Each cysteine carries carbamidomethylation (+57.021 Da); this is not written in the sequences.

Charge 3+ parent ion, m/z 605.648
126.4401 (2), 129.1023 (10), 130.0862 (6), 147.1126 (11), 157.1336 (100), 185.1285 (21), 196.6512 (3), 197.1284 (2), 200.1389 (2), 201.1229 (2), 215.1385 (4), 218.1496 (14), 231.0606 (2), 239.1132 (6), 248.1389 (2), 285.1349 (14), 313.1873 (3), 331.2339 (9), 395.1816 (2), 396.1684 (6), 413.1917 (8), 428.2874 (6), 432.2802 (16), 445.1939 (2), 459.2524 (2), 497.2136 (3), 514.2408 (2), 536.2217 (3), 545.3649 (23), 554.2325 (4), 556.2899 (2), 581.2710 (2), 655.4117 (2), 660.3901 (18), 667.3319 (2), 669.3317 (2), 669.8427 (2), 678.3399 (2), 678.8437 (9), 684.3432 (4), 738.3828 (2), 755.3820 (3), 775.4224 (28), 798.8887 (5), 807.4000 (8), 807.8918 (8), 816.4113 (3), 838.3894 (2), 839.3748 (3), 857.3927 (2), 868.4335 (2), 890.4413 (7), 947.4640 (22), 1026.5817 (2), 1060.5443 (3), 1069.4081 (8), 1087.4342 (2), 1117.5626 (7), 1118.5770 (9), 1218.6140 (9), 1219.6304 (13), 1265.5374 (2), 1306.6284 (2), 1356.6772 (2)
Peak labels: y1 147.11, y2 218.15, y3 331.23, y4 432.28, y5 545.36, y6 660.39, y7 775.42, y8 890.44, y9 947.46, y10 1060.54, y11 1117.56, y12 1218.61, y13^2 678.34, b2 185.13, b3 313.19, b7 755.38, y1-18 129.10, y1-17 130.09, y2-18 200.14, y2-17 201.12, y13-18^2 669.33, y15-17^2 807.40, a2 157.13, internal IT-18 197.13, internal IT 215.14, internal DN(deam) 231.06, internal HT 239.11, internal FH 285.13, internal QFH 413.19, internal N(deam)DIT 445.19, internal QFHT 514.24
Peptide: AIQFHTGLGDN(deam)DITLAK - almost certain, 99%
PTMs: deamidation on N11 | Chemical formula: C80H127N21O27 | Intensity explained: 75% | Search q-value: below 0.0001 | Protein match: Glutamine synthetase (SMACR_07837, A0A8S8ZSJ5) | Taxon: Sordaria macrospora | Stretches of unproven order: A1-I2

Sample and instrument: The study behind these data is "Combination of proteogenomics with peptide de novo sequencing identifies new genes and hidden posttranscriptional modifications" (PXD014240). Source organism: Sordaria macrospora. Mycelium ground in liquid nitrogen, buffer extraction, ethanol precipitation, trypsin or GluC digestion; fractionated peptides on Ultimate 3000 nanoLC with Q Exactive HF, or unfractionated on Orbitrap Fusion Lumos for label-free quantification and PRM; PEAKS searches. The sample: strain: R19027 (wild type); genotype: wild type; genome: PRJNA391581; material: mycelium; time: 7 days; medium: BMM liquid medium; method: trypsin digestion, pH 8. Protease: trypsin.